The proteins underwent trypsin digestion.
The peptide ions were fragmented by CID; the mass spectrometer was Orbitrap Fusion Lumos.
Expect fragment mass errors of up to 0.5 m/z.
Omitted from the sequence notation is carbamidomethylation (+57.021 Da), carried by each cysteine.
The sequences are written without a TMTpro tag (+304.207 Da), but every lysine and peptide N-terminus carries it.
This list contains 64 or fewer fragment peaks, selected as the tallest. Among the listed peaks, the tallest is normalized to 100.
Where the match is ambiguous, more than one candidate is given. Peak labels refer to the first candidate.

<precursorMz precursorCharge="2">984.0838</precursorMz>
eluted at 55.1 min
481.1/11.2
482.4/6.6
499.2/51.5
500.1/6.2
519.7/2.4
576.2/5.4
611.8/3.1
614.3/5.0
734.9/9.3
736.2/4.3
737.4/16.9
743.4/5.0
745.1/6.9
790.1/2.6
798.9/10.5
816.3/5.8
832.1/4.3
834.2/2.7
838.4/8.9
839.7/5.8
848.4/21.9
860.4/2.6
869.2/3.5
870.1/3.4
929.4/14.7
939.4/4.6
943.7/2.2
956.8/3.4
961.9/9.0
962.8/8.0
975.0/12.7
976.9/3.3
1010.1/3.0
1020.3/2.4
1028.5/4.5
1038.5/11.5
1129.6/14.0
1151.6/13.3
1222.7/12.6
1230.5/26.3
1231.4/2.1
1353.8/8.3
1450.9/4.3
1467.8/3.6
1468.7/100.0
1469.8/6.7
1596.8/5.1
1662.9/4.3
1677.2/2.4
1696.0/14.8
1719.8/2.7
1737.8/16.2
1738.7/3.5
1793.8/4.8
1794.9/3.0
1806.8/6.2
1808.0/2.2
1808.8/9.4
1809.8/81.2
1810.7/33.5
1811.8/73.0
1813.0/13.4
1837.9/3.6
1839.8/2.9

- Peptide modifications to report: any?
  No reportable modification.

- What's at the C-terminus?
  That is arginine (R).

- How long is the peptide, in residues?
  Peptide length = 12 residues.

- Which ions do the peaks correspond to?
  * 481.1 = y4-H2O
* 499.2 = y4
* 500.1 = y4 iso1
* 614.3 = y5
* 734.9 = b8++
* 737.4 = b1
* 745.1 = y6
* 798.9 = b9++
* 816.3 = y7
* 838.4 = b2
* 848.4 = b10++
* 929.4 = y8
* 939.4 = b3
* 975.0 = prec-H2O++
* 1028.5 = y9
* 1038.5 = b4
* 1129.6 = y10
* 1151.6 = b5
* 1222.7 = b6
* 1230.5 = y11
* 1231.4 = y11 iso1
* 1353.8 = b7
* 1450.9 = b8-H2O
* 1468.7 = b8
* 1469.8 = b8 iso1
* 1596.8 = b9
* 1696.0 = b10

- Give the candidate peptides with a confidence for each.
  KTTVLAMDQVPR - 99%